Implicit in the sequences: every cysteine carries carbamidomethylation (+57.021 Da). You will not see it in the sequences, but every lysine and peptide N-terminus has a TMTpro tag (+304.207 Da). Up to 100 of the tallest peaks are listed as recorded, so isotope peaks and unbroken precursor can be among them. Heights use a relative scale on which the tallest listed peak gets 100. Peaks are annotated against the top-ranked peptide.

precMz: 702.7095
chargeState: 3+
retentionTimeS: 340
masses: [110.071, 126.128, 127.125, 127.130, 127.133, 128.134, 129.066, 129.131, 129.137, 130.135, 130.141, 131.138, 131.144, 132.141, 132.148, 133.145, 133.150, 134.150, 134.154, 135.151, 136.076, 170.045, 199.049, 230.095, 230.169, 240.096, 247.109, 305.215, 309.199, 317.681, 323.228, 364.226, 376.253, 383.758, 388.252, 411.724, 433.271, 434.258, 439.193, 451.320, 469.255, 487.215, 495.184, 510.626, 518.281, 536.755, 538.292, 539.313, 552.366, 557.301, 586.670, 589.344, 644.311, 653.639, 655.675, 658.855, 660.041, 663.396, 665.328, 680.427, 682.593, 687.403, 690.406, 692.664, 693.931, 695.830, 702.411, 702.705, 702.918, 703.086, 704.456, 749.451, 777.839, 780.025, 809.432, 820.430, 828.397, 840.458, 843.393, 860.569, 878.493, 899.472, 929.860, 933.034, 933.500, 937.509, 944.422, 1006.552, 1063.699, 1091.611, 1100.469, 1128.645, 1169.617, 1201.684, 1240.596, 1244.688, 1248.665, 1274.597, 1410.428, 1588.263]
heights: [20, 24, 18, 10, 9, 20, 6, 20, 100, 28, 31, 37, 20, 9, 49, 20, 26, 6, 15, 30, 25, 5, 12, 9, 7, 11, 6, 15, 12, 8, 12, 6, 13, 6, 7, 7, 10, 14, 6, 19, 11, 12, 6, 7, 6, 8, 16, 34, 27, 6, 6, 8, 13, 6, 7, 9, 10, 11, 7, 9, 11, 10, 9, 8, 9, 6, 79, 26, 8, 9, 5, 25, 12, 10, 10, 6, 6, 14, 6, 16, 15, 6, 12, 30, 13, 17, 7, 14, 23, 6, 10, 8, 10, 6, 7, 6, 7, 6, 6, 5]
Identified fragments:
451.320 → y_1
552.366 → y_2
680.427 → y_3
840.458 → y_4
937.509 → y_5
469.255 → y_5++
376.253 → b_1
539.313 → b_2
749.451 → b_4
878.493 → b_5
1006.552 → b_6
1169.617 → b_7
663.396 → y_3-NH3
411.724 → y_4-H2O++
1248.665 → b_8-H2O
136.076 → imm(Y)
305.215 → whole tag
126.128 → reporter ion
127.125 → reporter ion
127.130 → reporter ion
127.133 → reporter ion
128.134 → reporter ion
129.131 → reporter ion
129.137 → reporter ion
130.135 → reporter ion
130.141 → reporter ion
131.138 → reporter ion
131.144 → reporter ion
132.141 → reporter ion
132.148 → reporter ion
133.145 → reporter ion
133.150 → reporter ion
134.150 → reporter ion
134.154 → reporter ion
135.151 → reporter ion
Match: AYPIEQYPCQTK
P(correct): 99%
Modifications: only the fixed ones
Calculated monoisotopic mass: 2105.1113 Da
Error: -2.2 ppm
Intensity explained: 52%
Cleavages seen: 10 of 11
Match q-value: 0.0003
Protein match: Urocanate hydratase (UROC1, Q96N76)
Protein positions: 87-98
Organism: Homo sapiens
Neutral mass: 2105.107 Da
Stretches of unproven order: P3-I4

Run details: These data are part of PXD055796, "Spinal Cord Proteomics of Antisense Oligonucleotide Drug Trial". The sample comes from Homo sapiens. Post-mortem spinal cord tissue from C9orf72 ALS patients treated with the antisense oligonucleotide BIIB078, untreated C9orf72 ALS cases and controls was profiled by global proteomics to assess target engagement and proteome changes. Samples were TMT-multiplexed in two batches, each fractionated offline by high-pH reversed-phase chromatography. Sample details: run type: fraction series; material: spinal cord tissue; extract: high-pH reversed-phase peptide fraction; fraction: 87. Protease for the digest: trypsin. Fragment spectra were generated by HCD and measured on Orbitrap Astral.